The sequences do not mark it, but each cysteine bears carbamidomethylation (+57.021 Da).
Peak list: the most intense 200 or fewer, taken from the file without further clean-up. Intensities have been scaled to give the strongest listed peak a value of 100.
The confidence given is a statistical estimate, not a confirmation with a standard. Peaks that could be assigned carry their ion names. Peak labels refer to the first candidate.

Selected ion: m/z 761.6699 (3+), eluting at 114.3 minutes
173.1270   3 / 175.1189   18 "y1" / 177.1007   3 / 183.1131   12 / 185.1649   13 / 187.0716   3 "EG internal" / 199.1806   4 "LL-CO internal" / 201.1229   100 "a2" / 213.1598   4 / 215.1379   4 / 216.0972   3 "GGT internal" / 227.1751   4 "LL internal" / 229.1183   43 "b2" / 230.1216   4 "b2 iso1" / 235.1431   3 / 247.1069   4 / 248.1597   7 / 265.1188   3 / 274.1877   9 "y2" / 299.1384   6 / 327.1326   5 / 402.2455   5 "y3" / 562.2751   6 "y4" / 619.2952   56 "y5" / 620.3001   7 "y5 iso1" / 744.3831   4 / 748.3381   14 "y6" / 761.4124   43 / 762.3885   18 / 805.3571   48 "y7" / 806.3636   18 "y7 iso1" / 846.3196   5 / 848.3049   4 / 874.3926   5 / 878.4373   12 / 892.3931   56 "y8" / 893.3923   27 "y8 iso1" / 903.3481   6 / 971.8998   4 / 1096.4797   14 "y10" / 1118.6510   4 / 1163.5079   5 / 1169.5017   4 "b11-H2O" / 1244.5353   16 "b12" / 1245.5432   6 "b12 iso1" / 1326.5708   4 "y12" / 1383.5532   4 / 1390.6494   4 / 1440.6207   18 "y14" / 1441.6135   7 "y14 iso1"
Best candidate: DLLGCFHGGTEGFSGEGCQVR
How sure: 99%
Molecular formula: C95H143N29O33S2 | Explained intensity: 73% | Cleavages seen: 13 of 20 | Precursor neutral mass: 2281.988 Da | Order not shown by the fragments: D1-L2, L3-H7, T10-E11

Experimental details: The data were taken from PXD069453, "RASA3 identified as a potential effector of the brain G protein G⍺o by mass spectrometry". The sample analysed here came from Mus musculus. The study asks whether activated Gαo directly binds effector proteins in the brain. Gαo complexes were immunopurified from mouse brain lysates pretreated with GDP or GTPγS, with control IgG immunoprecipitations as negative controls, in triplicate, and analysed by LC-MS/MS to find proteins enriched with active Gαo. Sample conditions: material: whole brain lysate immunoprecipitate; treatment: anti-Gαo IP, GDP; dose: 100 µM nucleotide; extract: gel plug in-gel tryptic digest. Digestion: trypsin. Mass spectrometer: Q Exactive Plus.